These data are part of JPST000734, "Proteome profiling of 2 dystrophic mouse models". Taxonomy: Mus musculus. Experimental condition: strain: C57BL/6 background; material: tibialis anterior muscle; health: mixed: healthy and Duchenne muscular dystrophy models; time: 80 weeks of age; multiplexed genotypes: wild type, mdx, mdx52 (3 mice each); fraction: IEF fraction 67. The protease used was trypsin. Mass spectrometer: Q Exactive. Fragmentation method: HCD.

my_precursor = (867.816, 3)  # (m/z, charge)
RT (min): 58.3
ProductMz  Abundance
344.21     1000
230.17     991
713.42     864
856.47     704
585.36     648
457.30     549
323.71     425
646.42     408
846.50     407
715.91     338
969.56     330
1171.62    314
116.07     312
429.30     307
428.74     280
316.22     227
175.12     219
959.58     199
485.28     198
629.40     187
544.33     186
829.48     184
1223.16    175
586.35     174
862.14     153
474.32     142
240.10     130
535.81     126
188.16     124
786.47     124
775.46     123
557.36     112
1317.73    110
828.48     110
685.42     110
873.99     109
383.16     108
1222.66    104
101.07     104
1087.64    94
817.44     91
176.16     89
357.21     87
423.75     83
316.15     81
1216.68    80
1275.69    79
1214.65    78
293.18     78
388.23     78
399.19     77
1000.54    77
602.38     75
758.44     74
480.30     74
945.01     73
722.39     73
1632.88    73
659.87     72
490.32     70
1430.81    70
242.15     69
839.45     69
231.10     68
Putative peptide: (+229.16)-NLQQE(+14.02)ISDLTEQIAEGGK(+229.16)R
ID confidence: fairly confident
Elemental formula: C105[13C]8H191N29[15N]2O38
Theoretical neutral mass: 2600.4175 Da
Share of listed intensity explained: 79%
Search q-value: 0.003
Observed mass: 2600.426 Da
Residues the ladder does not order: S7-D8, G16-K18
Peak assignments:
* 101.07 = Imm-Q
* 175.12 = y_1
* 230.17 = whole tag
* 231.10 = int TE
* 242.15 = int LQ
* 316.15 = int ISD
* 316.22 = a_1
* 323.71 = y_4^2
* 344.21 = b_1
* 388.23 = y_5^2
* 423.75 = y_6^2
* 429.30 = a_2
* 457.30 = b_2
* 480.30 = y_7^2
* 535.81 = y_8-NH3^2
* 544.33 = y_8^2
* 557.36 = a_3
* 585.36 = b_3
* 629.40 = y_4-NH3
* 646.42 = y_4
* 685.42 = a_4
* 713.42 = b_4
* 715.91 = y_11^2
* 758.44 = y_5-NH3
* 775.46 = y_5
* 828.48 = y_6-H2O
* 829.48 = y_6-NH3
* 839.45 = b_5-NH3
* 846.50 = y_6
* 856.47 = b_5
* 862.14 = parent-NH3^3
* 945.01 = y_15^2
* 959.58 = y_7
* 969.56 = b_6
* 1000.54 = y_16-NH3^2
* 1087.64 = y_8
* 1171.62 = b_8
* 1216.68 = y_9
* 1317.73 = y_10
* 1430.81 = y_11
* 1632.88 = y_13